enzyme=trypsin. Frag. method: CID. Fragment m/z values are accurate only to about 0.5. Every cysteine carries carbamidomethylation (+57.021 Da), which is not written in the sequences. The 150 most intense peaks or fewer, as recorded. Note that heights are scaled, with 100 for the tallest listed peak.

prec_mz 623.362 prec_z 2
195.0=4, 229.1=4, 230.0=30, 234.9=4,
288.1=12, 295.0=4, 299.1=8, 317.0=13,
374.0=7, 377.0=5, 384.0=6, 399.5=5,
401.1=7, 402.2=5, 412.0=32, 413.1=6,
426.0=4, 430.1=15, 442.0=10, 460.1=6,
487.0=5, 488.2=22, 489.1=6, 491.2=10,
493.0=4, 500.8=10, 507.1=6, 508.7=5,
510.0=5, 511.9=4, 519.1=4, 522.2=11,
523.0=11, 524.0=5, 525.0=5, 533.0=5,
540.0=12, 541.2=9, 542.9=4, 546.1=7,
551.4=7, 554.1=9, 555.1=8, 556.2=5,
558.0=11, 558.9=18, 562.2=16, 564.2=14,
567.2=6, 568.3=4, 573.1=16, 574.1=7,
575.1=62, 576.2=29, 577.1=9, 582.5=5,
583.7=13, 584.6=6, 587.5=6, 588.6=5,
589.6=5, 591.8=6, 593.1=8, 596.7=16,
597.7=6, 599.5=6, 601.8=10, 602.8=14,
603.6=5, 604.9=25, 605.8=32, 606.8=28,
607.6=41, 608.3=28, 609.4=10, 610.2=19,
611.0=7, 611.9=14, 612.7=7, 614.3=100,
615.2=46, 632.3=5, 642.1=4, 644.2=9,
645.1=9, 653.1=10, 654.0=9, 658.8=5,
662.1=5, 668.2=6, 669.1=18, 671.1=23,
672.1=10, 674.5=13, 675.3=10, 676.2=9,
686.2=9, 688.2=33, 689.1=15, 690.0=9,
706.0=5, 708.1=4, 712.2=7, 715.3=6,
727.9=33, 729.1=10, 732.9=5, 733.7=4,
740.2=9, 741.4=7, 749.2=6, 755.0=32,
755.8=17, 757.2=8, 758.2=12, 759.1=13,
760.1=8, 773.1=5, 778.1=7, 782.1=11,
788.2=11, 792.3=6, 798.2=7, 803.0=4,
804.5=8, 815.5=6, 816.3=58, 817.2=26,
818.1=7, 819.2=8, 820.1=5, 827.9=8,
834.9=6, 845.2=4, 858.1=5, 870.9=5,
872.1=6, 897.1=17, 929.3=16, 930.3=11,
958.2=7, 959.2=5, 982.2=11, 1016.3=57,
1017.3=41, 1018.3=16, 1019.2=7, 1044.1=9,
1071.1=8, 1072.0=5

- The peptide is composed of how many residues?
  The peptide is 12 residues long.

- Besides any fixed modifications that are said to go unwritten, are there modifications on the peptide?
  Modifications to report: none.

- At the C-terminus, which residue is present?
  Arginine, R.

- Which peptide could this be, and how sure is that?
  {"TQSLGAISSLIR": 0.99}

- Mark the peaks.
  m/z 230.0: b2
m/z 288.1: y2
m/z 317.0: b3
m/z 401.1: y3
m/z 412.0: b4-H2O
m/z 430.1: b4
m/z 487.0: b5
m/z 488.2: y4
m/z 489.1: y4 13C
m/z 540.0: b6-H2O
m/z 558.0: b6
m/z 575.1: y5
m/z 576.2: y5 13C
m/z 614.3: precursor-H2O²⁺
m/z 653.1: b7-H2O
m/z 688.2: y6
m/z 689.1: y6 13C
m/z 740.2: b8-H2O
m/z 758.2: b8
m/z 759.1: y7
m/z 760.1: y7 13C
m/z 816.3: y8
m/z 817.2: y8 13C
m/z 845.2: b9
m/z 929.3: y9
m/z 930.3: y9 13C
m/z 958.2: b10
m/z 959.2: b10 13C
m/z 1016.3: y10
m/z 1017.3: y10 13C

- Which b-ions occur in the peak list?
  b2, b3, b4, b5, b6, b8, b9 and b10.

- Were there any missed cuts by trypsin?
  There are none.

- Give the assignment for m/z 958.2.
  The signal at m/z 958.2 is annotated b10: the first 10 residues (TQSLGAISSL), charge 1+.

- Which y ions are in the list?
  y2, y3, y4, y5, y6, y7, y8, y9 and y10.